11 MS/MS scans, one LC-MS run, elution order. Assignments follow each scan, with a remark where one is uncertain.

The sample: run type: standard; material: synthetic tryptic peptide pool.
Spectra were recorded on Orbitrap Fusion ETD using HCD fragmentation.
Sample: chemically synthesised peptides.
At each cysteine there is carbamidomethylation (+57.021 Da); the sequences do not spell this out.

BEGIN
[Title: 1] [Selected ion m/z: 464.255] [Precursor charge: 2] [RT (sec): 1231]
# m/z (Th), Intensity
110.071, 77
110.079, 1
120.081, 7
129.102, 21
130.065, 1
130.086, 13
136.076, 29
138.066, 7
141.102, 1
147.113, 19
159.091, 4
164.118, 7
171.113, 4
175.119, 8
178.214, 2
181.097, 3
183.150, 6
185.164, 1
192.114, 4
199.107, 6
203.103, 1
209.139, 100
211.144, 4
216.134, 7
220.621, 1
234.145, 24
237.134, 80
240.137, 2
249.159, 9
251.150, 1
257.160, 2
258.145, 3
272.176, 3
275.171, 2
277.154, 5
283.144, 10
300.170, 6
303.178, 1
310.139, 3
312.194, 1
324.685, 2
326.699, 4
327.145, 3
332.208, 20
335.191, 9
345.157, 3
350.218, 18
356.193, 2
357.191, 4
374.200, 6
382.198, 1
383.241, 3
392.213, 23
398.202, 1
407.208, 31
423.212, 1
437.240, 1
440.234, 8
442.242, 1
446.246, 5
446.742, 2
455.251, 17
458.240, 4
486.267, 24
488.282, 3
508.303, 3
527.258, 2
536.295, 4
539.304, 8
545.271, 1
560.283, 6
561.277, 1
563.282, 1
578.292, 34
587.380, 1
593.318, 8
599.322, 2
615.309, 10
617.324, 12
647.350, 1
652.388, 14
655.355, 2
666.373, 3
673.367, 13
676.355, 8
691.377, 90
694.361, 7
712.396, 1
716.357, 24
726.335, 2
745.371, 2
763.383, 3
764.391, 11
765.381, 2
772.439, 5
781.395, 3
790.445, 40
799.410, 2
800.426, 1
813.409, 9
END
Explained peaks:
y1 +K	147.113
y2 +S	234.145
y3 +T	335.191
y4 +G	392.213
y5 +W	578.292
y6 +I	691.377
y7 +V	790.445
b2 +HV	237.134
b3 +I	350.218
b4 +W	536.295
b5 +G	593.318
b6 +T	694.361
b7 +S	781.395
y1-H2O	129.102
y1-NH3	130.086
y2-H2O	216.134
y4-H2O	374.200
y5-H2O	560.283
y6-H2O	673.367
y7-H2O	772.439
b3-H2O	332.208
b6-H2O	676.355
b7-H2O	763.383
b7-H2O++	382.198
a2	209.139
a4	508.303
a6	666.373
precursor-H2O++	455.251
int. IW-CO	272.176
int. IW	300.170
int. WGT-H2O	327.145
int. WGT	345.157
int. IWG	357.191
int. IWGT	458.240
imm. H	110.071
imm. W	159.091
y5-H2O isotope	561.277
Hits:
  HVIWGTSK: 0.99
Peptide ends: one end was not made by the enzyme

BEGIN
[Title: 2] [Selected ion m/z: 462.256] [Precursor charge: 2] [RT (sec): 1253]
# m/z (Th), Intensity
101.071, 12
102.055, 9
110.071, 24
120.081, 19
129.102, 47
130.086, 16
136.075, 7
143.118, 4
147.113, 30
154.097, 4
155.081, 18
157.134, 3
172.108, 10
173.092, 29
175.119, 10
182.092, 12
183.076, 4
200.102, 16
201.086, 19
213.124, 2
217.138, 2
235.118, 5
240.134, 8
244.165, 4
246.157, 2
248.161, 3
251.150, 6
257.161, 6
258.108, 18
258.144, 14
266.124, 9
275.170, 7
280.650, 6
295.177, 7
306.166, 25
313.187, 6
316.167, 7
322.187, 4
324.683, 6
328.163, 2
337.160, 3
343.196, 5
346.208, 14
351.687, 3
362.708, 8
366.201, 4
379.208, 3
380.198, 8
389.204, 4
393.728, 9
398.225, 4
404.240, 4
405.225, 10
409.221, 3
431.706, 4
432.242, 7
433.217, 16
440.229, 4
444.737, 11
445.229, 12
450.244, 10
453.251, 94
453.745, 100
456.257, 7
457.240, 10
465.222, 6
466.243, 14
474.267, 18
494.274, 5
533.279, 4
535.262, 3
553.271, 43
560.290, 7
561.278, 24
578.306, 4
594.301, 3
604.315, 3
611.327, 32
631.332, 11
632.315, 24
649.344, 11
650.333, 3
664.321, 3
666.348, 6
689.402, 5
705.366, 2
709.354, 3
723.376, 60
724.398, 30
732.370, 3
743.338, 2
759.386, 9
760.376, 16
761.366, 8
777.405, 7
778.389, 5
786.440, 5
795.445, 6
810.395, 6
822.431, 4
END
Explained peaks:
y1 +K	147.113
y2 +Q	275.170
y3 +A	346.208
y4 +Q	474.267
y5 +H	611.327
y5++	306.166
y6 +I	724.398
y6++	362.708
y7 +A	795.445
y7++	398.225
b2 +QA	200.102
b3 +I	313.187
b4 +H	450.244
b5 +Q	578.306
b6 +A	649.344
b7 +Q	777.405
b7++	389.204
y1-H2O	129.102
y1-NH3	130.086
y2-H2O	257.161
y2-NH3	258.144
y4-H2O	456.257
y4-NH3	457.240
y5-NH3	594.301
b2-H2O	182.092
b2-NH3	183.076
b3-H2O	295.177
b4-H2O	432.242
b4-NH3	433.217
b5-H2O	560.290
b5-NH3	561.278
b5-H2O++	280.650
b6-H2O	631.332
b6-NH3	632.315
b6-H2O++	316.167
b7-H2O	759.386
b7-NH3	760.376
b7-H2O++	380.198
a1	101.071
a2	172.108
precursor-H2O++	453.251
precursor-NH3++	453.745
int. IH	251.150
int. HQ	266.124
int. AIH	322.187
int. QAQ	328.163
int. HQA	337.160
int. IHQ	379.208
int. HQAQ	465.222
imm. H	110.071
Hits:
  QAIHQAQK: 0.99
Peptide ends: one end was not made by the enzyme

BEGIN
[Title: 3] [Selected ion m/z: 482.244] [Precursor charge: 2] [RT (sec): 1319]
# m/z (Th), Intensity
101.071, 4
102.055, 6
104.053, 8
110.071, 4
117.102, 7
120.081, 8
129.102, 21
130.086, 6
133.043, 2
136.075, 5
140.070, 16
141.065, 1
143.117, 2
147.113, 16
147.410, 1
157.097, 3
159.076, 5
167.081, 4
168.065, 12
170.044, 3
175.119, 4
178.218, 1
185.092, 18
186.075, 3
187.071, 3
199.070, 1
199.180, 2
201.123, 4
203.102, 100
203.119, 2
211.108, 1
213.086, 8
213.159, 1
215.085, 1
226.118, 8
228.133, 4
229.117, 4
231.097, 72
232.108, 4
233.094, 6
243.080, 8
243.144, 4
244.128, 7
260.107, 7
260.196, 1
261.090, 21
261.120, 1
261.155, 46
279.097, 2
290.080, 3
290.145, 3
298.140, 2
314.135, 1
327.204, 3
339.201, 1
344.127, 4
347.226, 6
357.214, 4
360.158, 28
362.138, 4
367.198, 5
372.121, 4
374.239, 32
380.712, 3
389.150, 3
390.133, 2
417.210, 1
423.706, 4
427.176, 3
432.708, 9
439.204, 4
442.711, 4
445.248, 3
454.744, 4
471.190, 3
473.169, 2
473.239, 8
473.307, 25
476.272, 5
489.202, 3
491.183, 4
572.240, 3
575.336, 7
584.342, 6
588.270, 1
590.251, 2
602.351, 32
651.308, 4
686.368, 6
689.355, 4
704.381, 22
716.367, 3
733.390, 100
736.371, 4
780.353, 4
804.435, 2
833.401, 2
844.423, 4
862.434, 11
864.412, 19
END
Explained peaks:
y1 +K	147.113
y2 +N	261.155
y3 +I	374.239
y4 +V	473.307
y5 +E	602.351
y6 +M	733.390
y6++	367.198
b2 +ET	231.097
b3 +M	362.138
b4 +E	491.183
b5 +V	590.251
y1-H2O	129.102
y1-NH3	130.086
y2-H2O	243.144
y2-NH3	244.128
y3-NH3	357.214
y5-H2O	584.342
y6-NH3	716.367
b2-H2O	213.086
b3-H2O	344.127
b4-H2O	473.169
b5-H2O	572.240
a1	102.055
a2	203.102
precursor-H2O++	473.239
int. EV-CO	201.123
int. EV-H2O	211.108
int. VI	213.159
int. TM-H2O	215.085
int. IN	228.133
int. EV	229.117
int. TM	233.094
int. ME-H2O	243.080
int. ME	261.090
int. VIN	327.204
int. MEV	360.158
imm. M	104.053
Hits:
  ETMEVINK: 0.95
Peptide ends: one end was not made by the enzyme

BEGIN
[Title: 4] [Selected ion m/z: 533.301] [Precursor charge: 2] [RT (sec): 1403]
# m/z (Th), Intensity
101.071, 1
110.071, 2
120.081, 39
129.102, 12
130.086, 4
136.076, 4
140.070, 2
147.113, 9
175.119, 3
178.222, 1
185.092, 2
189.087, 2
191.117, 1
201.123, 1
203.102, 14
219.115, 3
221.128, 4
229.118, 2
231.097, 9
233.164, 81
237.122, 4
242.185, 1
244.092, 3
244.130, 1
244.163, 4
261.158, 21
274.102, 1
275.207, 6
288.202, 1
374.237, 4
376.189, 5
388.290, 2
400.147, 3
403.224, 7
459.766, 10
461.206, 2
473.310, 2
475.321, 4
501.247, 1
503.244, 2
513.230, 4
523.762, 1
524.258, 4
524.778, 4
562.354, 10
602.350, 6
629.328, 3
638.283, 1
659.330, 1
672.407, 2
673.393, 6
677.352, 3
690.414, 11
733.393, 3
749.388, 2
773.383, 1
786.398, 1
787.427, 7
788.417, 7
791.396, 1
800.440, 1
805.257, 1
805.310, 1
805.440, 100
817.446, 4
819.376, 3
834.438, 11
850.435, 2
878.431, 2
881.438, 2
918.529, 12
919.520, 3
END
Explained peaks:
y1 +K	147.113
y2 +K	275.207
y3 +L	388.290
y4 +S	475.321
y5 +S	562.354
y6 +Q	690.414
y7 +D	805.440
y7++	403.224
y8 +I	918.529
y8++	459.766
b2 +FI	261.158
b3 +D	376.189
b7	791.396
y1-H2O	129.102
y1-NH3	130.086
y6-H2O	672.407
y6-NH3	673.393
y7-H2O	787.427
y7-NH3	788.417
b7-H2O	773.383
a2	233.164
precursor-NH3++	524.778
int. SL	201.123
int. ID	229.118
int. LK	242.185
int. DQ	244.092
imm. Q	101.071
imm. F	120.081
y8 isotope	919.520
Hits:
  FIDQSSLKK: 0.99
Peptide ends: one end was not made by the enzyme

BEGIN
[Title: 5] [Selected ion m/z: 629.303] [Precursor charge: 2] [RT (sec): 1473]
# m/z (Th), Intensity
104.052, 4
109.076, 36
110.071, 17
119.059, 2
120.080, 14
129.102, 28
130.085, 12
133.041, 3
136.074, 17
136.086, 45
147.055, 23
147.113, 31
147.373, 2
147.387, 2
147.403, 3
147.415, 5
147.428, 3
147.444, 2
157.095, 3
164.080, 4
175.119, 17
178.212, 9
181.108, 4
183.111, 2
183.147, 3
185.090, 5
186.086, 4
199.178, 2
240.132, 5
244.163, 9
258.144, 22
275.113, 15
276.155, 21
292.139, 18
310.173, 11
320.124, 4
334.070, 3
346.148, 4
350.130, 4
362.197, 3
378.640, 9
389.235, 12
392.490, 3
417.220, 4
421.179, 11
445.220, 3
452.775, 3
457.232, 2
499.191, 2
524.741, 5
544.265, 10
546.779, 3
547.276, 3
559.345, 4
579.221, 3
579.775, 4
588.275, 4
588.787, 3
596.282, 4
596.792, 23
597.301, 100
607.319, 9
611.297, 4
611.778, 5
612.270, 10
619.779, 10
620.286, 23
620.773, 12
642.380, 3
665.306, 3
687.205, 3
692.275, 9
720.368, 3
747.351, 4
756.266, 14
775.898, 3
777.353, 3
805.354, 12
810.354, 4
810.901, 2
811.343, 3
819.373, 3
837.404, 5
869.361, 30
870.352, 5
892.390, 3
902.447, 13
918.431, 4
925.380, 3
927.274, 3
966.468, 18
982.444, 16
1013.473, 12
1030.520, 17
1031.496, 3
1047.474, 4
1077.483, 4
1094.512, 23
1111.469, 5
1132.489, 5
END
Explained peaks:
y1 +K	147.113
y2 +E	276.155
y3 +I	389.235
y5 +GL	559.345
y7 +M[Oxidation]M	837.404
y8 +E	966.468
y9 +Q	1094.512
b1 +[Delta:H(2)C(2)]-H	164.080
b2 +Q	292.139
b3 +E	421.179
b5++ +M[Oxidation]M	350.130
b6 +G	756.266
b6++	378.640
b7 +L	869.361
b8 +I	982.444
b9 +E	1111.469
y1-H2O	129.102
y1-NH3	130.085
y2-H2O	258.144
y8-CH4SO	902.447
y9-CH4SO	1030.520
y9-NH3	1077.483
b2-NH3	275.113
b6-CH4SO	692.275
b7-CH4SO	805.354
b8-CH4SO	918.431
b9-CH4SO	1047.474
a1	136.086
precursor-CH4SO++	597.301
precursor-H2O++	620.286
precursor-NH3++	620.773
imm. M	104.052
imm. H	110.071
b7 isotope	870.352
Hits:
  [Delta:H(2)C(2)]-HQEM[Oxidation]MGLIEK: 0.45
  [Delta:H(2)C(2)]-HQEMM[Oxidation]GLIEK: 0.35
The fragments leave the site open.

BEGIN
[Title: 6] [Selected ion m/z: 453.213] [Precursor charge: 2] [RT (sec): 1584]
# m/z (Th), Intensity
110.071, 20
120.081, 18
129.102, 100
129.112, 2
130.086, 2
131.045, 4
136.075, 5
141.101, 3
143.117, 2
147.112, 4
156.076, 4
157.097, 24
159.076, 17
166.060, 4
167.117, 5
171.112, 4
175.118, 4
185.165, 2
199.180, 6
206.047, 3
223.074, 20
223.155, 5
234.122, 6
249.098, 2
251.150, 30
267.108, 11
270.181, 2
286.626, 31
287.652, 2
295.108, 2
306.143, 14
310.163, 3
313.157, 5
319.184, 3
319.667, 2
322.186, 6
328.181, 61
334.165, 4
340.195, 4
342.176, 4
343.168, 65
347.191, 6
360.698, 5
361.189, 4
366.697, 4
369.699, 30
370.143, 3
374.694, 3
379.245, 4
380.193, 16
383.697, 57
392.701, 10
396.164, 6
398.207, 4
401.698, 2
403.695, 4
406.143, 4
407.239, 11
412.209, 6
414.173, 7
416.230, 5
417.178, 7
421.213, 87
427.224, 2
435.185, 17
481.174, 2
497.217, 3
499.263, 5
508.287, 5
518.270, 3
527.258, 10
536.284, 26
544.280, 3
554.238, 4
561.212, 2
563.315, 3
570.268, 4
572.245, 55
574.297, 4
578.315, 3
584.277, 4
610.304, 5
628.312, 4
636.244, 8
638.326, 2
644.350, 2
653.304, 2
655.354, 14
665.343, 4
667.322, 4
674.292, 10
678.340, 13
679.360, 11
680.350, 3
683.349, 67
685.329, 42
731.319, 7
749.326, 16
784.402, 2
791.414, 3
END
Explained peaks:
y2 +M[Oxidation]G	223.074
y3 +F	370.143
y5 +HE	636.244
y6 +I	749.326
b2 +GV	157.097
b3 +I	270.181
b4 +H	407.239
b5 +E	536.284
b6 +F	683.349
b6++	342.176
y2-CH4SO	159.076
y3-CH4SO	306.143
y4-CH4SO	435.185
y4-H2O	481.174
y5-CH4SO	572.245
y6-CH4SO	685.329
y6-H2O	731.319
y7-CH4SO	784.402
b5-H2O	518.270
b6-H2O	665.343
a2	129.102
a4	379.245
a5	508.287
a6	655.354
precursor-CH4SO++	421.213
int. IHE	380.193
int. HEF-H2O	396.164
int. HEF	414.173
int. IHEF	527.258
int. HEFM[Oxidation]	561.212
imm. H	110.071
imm. F	120.081
Hits:
  GVIHEFM[Oxidation]G: 0.99
Peptide ends: one end was not made by the enzyme

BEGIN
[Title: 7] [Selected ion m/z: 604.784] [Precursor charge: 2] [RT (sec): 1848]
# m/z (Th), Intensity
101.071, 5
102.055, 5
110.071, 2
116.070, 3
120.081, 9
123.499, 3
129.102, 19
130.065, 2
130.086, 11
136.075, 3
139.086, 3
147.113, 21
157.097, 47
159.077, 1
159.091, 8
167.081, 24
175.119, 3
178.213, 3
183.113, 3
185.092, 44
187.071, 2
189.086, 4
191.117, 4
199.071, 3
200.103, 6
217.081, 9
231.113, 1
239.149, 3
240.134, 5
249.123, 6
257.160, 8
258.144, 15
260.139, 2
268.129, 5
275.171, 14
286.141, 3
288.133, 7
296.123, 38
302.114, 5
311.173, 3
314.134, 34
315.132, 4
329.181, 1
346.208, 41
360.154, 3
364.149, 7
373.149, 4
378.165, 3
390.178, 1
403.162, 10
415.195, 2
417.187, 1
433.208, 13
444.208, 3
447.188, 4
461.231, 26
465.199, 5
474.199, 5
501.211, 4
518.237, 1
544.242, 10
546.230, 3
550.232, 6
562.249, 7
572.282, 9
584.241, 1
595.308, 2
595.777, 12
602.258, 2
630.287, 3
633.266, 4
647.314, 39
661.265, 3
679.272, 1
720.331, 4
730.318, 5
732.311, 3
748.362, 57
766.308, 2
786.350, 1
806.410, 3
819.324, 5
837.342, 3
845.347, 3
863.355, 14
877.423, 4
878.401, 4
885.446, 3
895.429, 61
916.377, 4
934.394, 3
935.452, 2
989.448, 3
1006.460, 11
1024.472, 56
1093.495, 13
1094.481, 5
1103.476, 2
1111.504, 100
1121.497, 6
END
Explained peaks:
y1 +K	147.113
y2 +Q	275.171
y3 +A	346.208
y4 +D	461.231
y5 +W	647.314
y6 +T	748.362
y7 +F	895.429
y8 +E	1024.472
y9 +S	1111.504
b2 +PS	185.092
b3 +E	314.134
b5 +FT	562.249
b7 +WD	863.355
b8 +A	934.394
y1-H2O	129.102
y1-NH3	130.086
y2-H2O	257.160
y2-NH3	258.144
y3-NH3	329.181
y4-NH3	444.208
y5-NH3	630.287
y7-H2O	877.423
y7-NH3	878.401
y8-H2O	1006.460
y9-H2O	1093.495
y9-NH3	1094.481
b2-H2O	167.081
b3-H2O	296.123
b5-H2O	544.242
b6-H2O	730.318
b7-H2O	845.347
b8-H2O	916.377
a2	157.097
a3	286.141
precursor-H2O++	595.777
int. DA-CO	159.077
int. DA	187.071
int. SE-CO	189.086
int. SE-H2O	199.071
int. AQ	200.103
int. SE	217.081
int. FT-H2O	231.113
int. FT	249.123
int. TW-CO	260.139
int. TW	288.133
int. WD	302.114
int. DAQ	315.132
int. EFT-H2O	360.154
int. SEF	364.149
int. WDA	373.149
int. EFT	378.165
int. TWD	403.162
int. SEFT	465.199
int. TWDA	474.199
int. WDAQ	501.211
int. FTWD	550.232
imm. Q	101.071
imm. E	102.055
imm. F	120.081
imm. W	159.091
Hits:
  PSEFTWDAQK: 0.99

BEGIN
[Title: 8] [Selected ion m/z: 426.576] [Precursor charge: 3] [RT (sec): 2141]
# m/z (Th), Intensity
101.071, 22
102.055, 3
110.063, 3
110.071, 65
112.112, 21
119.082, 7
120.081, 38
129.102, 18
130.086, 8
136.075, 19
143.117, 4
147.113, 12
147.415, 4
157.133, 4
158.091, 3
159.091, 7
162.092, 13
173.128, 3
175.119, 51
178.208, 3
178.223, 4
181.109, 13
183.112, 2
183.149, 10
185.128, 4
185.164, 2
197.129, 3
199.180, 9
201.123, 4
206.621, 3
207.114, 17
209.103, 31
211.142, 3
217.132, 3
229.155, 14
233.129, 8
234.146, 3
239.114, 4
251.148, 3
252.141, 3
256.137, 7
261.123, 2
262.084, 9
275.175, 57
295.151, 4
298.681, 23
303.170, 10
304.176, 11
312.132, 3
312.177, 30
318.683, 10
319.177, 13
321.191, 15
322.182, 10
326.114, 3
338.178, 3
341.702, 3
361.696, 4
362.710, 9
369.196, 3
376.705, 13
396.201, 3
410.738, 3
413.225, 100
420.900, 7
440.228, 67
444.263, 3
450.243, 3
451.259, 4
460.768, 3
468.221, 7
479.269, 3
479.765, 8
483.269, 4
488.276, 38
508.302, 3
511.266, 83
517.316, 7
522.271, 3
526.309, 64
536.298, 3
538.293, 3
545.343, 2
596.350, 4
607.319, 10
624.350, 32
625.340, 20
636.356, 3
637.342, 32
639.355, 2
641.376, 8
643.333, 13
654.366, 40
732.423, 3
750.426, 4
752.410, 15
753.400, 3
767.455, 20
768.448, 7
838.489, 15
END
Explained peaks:
y1 +R	175.119
y2 +H	312.177
y3 +T	413.225
y3++	207.114
y4 +I	526.309
y5 +Q	654.366
y6 +L	767.455
y7 +A	838.489
y8++ +H	488.276
b2 +[Delta:H(2)C(2)]-YL	303.170
b3 +H	440.228
b4 +A	511.266
b4++	256.137
b5 +L	624.350
b6 +Q	752.410
b6++	376.705
y1-NH3	158.091
y2-NH3	295.151
y3-NH3	396.201
y4-H2O	508.302
y5-H2O	636.356
y5-NH3	637.342
y5-H2O++	318.683
y5-NH3++	319.177
y6-NH3	750.426
y8-H2O++	479.269
y8-NH3++	479.765
a1	162.092
a2	275.175
a4	483.269
a5	596.350
precursor-NH3+++	420.900
precursor++	639.355
int. AL-CO	157.133
int. HA-CO	181.109
int. AL	185.128
int. HA	209.103
int. TH	239.114
int. LH	251.148
int. LHA	322.182
int. HALQ	450.243
imm. Q	101.071
imm. H	110.071
imm. Y	136.075
b6 isotope	753.400
y6 isotope	768.448
Hits:
  [Delta:H(2)C(2)]-YLHALQITHR: 0.90

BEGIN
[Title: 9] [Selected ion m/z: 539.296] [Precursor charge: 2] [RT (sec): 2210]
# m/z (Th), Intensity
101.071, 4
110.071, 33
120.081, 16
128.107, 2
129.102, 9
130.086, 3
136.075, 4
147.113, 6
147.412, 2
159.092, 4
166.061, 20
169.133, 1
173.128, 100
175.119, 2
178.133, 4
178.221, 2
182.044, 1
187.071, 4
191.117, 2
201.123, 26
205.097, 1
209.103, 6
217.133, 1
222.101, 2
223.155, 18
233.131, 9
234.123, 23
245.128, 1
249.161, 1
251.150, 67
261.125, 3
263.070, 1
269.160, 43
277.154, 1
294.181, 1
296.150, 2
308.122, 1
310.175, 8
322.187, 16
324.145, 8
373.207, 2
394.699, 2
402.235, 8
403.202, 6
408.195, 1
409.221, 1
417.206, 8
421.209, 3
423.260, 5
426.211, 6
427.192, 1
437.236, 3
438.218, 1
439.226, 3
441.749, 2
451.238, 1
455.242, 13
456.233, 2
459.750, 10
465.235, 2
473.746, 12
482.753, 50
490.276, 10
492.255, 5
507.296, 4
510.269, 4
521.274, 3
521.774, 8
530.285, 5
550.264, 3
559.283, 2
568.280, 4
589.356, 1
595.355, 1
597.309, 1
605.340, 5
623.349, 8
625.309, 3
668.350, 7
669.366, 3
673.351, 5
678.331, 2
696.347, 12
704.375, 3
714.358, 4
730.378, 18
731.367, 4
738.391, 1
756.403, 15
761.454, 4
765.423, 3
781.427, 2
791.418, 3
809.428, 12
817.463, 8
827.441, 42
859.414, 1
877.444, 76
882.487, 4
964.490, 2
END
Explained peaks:
y2 +HL	269.160
y3 +W	455.242
y5 +TI	669.366
y6 +S	756.403
y7 +A	827.441
y8 +H	964.490
y8++	482.753
b2 +LH	251.150
b3 +A	322.187
b4 +S	409.221
b5 +T	510.269
b6 +I	623.349
b7 +W	809.428
b8++ +H	473.746
y3-H2O	437.236
y6-H2O	738.391
b5-H2O	492.255
b6-H2O	605.340
b7-H2O	791.418
a2	223.155
a6	595.355
a7	781.427
precursor-H2O++	530.285
int. HA	209.103
int. WH-CO	296.150
int. WH	324.145
int. ASTI	373.207
imm. H	110.071
imm. W	159.092
Hits:
  LHASTIWHL: 0.99
Peptide ends: one end was not made by the enzyme

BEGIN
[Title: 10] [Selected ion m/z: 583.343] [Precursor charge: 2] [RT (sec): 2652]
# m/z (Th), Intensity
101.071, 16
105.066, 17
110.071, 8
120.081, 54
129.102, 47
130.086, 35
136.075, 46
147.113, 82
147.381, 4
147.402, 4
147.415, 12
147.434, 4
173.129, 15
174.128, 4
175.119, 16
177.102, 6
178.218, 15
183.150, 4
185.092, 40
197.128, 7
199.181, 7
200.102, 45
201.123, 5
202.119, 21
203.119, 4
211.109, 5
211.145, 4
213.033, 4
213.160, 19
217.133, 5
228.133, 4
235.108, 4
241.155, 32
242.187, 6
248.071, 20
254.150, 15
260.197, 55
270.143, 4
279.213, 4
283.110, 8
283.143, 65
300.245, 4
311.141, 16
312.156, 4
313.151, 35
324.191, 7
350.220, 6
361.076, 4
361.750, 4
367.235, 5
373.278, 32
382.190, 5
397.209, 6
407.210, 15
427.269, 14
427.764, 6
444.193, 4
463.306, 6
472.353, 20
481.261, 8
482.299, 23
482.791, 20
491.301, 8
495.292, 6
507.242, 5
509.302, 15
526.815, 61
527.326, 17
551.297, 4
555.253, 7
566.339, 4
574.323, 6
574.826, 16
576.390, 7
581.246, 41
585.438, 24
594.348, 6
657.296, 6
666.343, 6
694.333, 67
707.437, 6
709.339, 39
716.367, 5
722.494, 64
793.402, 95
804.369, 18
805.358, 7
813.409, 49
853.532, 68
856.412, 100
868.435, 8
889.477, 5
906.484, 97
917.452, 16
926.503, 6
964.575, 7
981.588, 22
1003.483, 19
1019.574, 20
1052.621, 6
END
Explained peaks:
y1 +K	147.113
y2 +L	260.197
y3 +L	373.278
y4 +V	472.353
y5 +L	585.438
y6 +H	722.494
y6++	361.750
y7 +M	853.532
y7++	427.269
y8 +Q	981.588
y8++	491.301
y9 +A	1052.621
y9++	526.815
b2 +[Acetyl]-AA	185.092
b3 +Q	313.151
b4 +M	444.193
b5 +H	581.246
b6 +L	694.333
b7 +V	793.402
b7++	397.209
b8 +L	906.484
b9 +L	1019.574
y1-H2O	129.102
y1-NH3	130.086
y2-H2O	242.187
y8-NH3	964.575
y8-NH3++	482.791
a6	666.343
precursor-NH3++	574.826
int. AQ	200.102
int. LV	213.160
int. HLV	350.220
int. MHL	382.190
int. HLVL	463.306
int. MHLV	481.261
imm. Q	101.071
imm. H	110.071
y7++ isotope	427.764
y9++ isotope	527.326
Hits:
  [Acetyl]-AAQMHLVLLK: 0.90

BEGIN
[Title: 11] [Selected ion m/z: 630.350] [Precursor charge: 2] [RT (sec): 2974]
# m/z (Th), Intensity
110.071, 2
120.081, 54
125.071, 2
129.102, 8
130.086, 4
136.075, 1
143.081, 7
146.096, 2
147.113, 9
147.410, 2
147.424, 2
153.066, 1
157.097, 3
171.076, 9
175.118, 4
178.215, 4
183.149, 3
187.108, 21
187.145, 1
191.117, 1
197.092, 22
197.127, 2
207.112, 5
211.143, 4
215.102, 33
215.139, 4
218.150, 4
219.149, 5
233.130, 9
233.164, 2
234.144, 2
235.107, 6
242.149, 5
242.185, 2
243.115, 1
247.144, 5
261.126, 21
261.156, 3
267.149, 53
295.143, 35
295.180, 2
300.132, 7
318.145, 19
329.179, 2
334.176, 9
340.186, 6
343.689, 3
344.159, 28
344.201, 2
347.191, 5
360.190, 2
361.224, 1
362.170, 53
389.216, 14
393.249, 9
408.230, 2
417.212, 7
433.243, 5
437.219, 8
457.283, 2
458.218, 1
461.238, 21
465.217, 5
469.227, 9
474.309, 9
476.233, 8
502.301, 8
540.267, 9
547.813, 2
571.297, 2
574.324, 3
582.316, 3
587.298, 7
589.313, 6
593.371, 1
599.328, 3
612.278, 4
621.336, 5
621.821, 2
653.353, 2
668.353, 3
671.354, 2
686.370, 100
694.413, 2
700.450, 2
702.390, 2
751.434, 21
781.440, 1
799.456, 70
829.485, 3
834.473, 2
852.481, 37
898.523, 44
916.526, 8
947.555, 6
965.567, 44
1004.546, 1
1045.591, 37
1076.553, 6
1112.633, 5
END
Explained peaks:
y1 +K	147.113
y2 +A	218.150
y3 +E	347.191
y4 +E	476.233
y5 +L	589.313
y6 +P	686.370
y6++	343.689
y7 +L	799.456
y8 +V	898.523
y9 +F	1045.591
b2 +[Delta:H(2)C(2)]-TS	215.102
b3 +F	362.170
b4 +V	461.238
b5 +L	574.324
y1-H2O	129.102
y1-NH3	130.086
y3-H2O	329.179
y4-H2O	458.218
y6-H2O	668.353
y7-H2O	781.440
b2-H2O	197.092
b3-H2O	344.159
a2	187.108
a3	334.176
a4	433.243
precursor-H2O++	621.336
int. LP-CO	183.149
int. SF-CO	207.112
int. LP	211.143
int. FV-CO	219.149
int. SF	235.107
int. FV	247.144
int. PLE	340.186
int. FVLP	457.283
int. PLEE	469.227
int. PLEEA	540.267
imm. F	120.081
Hits:
  [Delta:H(2)C(2)]-TSFVLPLEEAK: 0.85